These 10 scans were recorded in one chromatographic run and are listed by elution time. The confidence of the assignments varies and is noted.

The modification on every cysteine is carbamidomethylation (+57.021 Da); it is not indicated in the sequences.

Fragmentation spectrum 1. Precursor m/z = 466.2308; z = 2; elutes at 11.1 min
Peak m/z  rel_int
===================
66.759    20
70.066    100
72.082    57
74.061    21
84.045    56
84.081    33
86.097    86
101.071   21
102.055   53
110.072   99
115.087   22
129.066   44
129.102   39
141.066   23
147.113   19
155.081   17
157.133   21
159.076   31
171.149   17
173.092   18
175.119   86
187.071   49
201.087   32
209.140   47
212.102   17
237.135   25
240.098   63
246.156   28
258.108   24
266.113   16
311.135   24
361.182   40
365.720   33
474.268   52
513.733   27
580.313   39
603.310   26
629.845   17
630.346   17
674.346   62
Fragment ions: 175.119 (y1), 361.182 (y3), 474.268 (y4), 603.310 (y5), 674.346 (y6), 258.108 (b2), 240.098 (b2-H2O), 311.135 (b3-H2O), 102.055 (a1), 84.045 (imm(E-H2O)), 86.097 (imm(L/I)), 101.071 (imm(Q))
Suggested sequence: EQAELADR 90%
Explained intensity: 39%

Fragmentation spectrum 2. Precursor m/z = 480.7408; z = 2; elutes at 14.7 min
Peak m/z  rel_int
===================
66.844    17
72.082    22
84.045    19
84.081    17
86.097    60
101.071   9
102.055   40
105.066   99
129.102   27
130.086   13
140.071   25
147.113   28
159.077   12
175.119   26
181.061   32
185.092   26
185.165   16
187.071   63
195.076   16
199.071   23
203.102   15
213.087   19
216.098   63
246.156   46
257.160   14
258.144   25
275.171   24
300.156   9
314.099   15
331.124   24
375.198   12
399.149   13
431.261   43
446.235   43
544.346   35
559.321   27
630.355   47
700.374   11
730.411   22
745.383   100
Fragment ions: 175.119 (y1), 246.156 (y2), 375.198 (y3), 446.235 (y4), 559.321 (y5), 630.355 (y6), 745.383 (y7), 216.098 (b2), 331.124 (b3), 199.071 (b2-NH3), 314.099 (b3-NH3), 159.077 (internal DA-CO), 187.071 (internal DA), 300.156 (internal DAL), 84.045 (imm(E-H2O)), 86.097 (imm(L/I)), 101.071 (imm(Q)), 102.055 (imm(E))
Suggested sequence: SQDALAEAR 90%
Explained intensity: 53%

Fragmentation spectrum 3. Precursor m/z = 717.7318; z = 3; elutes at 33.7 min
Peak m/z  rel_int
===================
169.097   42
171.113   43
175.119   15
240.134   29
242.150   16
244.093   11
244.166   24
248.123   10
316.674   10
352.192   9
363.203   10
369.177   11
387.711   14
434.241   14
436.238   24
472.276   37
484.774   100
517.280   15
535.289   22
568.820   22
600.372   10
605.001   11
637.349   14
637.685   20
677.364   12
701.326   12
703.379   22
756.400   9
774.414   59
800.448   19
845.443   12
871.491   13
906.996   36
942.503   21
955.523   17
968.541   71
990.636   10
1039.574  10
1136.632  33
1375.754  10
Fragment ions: 472.276 (y4), 600.372 (y5), 800.448 (y7), 871.491 (y8), 968.541 (y9), 484.774 (y9++), 1039.574 (y10), 1136.632 (y11), 568.820 (y11++), 1375.754 (y14), 906.996 (y19++), 955.523 (y20++), 637.349 (y20+++), 171.113 (b2), 242.150 (b3), 169.097 (internal AP), 240.134 (internal AAP), 363.203 (internal APPP), 369.177 (internal PAAE), 434.241 (internal PPPAA), 535.289 (internal PPPAAT), 637.685 (y20+++ 13C)
Suggested sequence: VAAPPPAATPAAPAPAAEKPVEK 90%
Explained intensity: 67%

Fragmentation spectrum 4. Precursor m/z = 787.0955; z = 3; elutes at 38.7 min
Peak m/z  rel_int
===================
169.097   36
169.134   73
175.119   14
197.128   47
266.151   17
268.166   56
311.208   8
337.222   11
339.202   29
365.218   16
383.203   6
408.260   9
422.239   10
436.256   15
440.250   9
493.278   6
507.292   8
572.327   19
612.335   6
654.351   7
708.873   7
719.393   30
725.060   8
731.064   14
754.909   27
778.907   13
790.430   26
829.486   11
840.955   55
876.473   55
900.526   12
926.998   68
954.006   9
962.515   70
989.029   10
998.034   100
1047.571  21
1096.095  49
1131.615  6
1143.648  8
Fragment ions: 175.119 (y1), 719.393 (y14++), 754.909 (y15++), 790.430 (y16++), 840.955 (y17++), 876.473 (y18++), 926.998 (y19++), 962.515 (y20++), 998.034 (y21++), 1047.571 (y22++), 1096.095 (y23++), 731.064 (y23+++), 1131.615 (y24++), 169.097 (b2), 266.151 (b3), 365.218 (b4), 436.256 (b5), 507.292 (b6), 383.203 (y4-NH3), 954.006 (y20-NH3++), 989.029 (y21-H2O++), 337.222 (a4), 408.260 (a5), 169.134 (internal PV-CO), 197.128 (internal PV), 268.166 (internal APV), 339.202 (internal APVA), 440.250 (internal PVAAT)
Suggested sequence: PAPVAATATAAPTPRPTTSVTPGAR 90%
Explained intensity: 88%

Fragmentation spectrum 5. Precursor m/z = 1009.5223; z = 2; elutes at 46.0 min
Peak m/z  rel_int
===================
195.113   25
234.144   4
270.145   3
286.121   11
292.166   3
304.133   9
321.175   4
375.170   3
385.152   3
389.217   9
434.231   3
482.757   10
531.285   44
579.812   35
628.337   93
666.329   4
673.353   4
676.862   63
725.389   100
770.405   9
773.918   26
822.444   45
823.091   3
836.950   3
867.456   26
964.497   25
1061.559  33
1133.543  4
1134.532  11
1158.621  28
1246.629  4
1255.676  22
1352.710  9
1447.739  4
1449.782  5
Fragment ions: 234.144 (y2), 321.175 (y3), 673.353 (y7), 770.405 (y8), 867.456 (y9), 964.497 (y10), 482.757 (y10++), 1061.559 (y11), 531.285 (y11++), 1158.621 (y12), 579.812 (y12++), 1255.676 (y13), 628.337 (y13++), 1352.710 (y14), 676.862 (y14++), 1449.782 (y15), 725.389 (y15++), 773.918 (y16++), 822.444 (y17++), 304.133 (b3), 375.170 (b4), 666.329 (b7), 286.121 (b3-H2O), 195.113 (internal PP), 292.166 (internal PPP), 389.217 (internal PPPP)
Suggested sequence: ATMAPPPPPPPPPPPPASSSK 90%
Explained intensity: 94%

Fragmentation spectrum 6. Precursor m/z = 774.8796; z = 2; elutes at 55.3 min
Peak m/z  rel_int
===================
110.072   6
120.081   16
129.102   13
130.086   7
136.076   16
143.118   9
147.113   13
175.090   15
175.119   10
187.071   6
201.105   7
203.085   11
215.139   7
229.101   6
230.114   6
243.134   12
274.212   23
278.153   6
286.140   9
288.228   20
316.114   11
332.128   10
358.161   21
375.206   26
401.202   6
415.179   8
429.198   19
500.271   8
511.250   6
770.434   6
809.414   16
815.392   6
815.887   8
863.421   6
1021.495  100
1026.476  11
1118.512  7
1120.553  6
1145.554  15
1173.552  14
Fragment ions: 175.119 (y1), 809.414 (y7), 1021.495 (y9), 511.250 (y9++), 1120.553 (y10), 243.134 (b2), 358.161 (b3), 429.198 (b4), 215.139 (a2), 401.202 (a4), 187.071 (internal DA), 286.140 (internal DAV), 316.114 (internal EDA), 415.179 (internal EDAV), 120.081 (imm(F))
Suggested sequence: LEDAVPDTFTGVER 90%
Explained intensity: 48%

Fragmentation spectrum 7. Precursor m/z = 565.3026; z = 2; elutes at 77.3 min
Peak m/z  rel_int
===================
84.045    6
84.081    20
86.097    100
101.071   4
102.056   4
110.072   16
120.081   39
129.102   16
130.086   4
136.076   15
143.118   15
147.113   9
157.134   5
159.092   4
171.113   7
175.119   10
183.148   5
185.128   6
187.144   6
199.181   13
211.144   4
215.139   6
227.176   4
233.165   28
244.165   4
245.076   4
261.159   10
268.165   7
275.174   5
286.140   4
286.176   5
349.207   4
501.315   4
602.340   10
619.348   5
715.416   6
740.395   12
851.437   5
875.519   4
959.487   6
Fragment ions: 175.119 (y1), 602.340 (y5), 715.416 (y6), 959.487 (y8), 171.113 (b2), 286.140 (b3), 143.118 (a2), 84.045 (imm(E-H2O)), 86.097 (imm(L/I)), 102.056 (imm(E)), 159.092 (imm(W))
Suggested sequence: GLDELGWALR 65%; IFEPFFTTK 5%; another sequence or form 30%
More than one peptide fits the precursor and some of the fragments.

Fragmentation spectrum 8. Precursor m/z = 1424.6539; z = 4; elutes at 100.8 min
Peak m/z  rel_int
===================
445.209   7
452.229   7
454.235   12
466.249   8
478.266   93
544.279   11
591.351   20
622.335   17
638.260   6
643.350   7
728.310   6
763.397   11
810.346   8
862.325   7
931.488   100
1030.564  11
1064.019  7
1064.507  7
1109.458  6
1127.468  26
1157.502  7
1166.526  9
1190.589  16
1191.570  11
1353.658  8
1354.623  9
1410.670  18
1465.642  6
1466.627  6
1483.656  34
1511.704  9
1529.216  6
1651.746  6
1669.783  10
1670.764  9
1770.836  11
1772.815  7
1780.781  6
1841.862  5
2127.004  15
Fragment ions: nothing assigned
Suggested sequence: none found

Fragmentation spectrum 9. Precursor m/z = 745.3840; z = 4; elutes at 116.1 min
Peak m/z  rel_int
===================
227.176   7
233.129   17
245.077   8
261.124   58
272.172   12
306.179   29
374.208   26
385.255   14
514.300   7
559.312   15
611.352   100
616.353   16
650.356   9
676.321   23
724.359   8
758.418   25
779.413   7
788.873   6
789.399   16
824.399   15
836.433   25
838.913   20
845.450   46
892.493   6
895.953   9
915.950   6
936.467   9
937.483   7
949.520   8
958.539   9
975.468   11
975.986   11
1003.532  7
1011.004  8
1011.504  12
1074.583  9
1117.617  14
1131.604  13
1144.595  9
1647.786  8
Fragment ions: 272.172 (y2), 385.255 (y3), 514.300 (y4), 611.352 (y5), 306.179 (y5++), 758.418 (y6), 845.450 (y7), 958.539 (y8), 261.124 (b2), 374.208 (b3), 1011.004 (b19++), 233.129 (a2), 245.077 (internal DE), 1011.504 (b19++ 13C)
Suggested sequence: PYLPPDITGIEHAITSDEALSFPELPR 90%
Explained intensity: 56%

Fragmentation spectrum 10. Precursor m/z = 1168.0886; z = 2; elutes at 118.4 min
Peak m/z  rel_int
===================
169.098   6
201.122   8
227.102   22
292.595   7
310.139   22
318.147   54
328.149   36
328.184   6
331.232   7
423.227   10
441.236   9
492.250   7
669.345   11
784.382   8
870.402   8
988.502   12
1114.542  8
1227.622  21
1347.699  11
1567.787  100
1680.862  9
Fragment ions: 1114.542 (y10), 1227.622 (y11), 1567.787 (y14), 784.382 (y14++), 1680.862 (y15), 328.184 (b3), 201.122 (a2), 227.102 (internal PE), 310.139 (internal PET-H2O), 328.149 (internal PET), 441.236 (internal PETL)
Suggested sequence: LDVPETLPGWLTEADVAYFAK 90%
Explained intensity: 65%

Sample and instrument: In terms of species, the sample is from Myxococcus xanthus DK 1622. Proteolytic enzyme: trypsin. Mass spectrometer used: Q Exactive.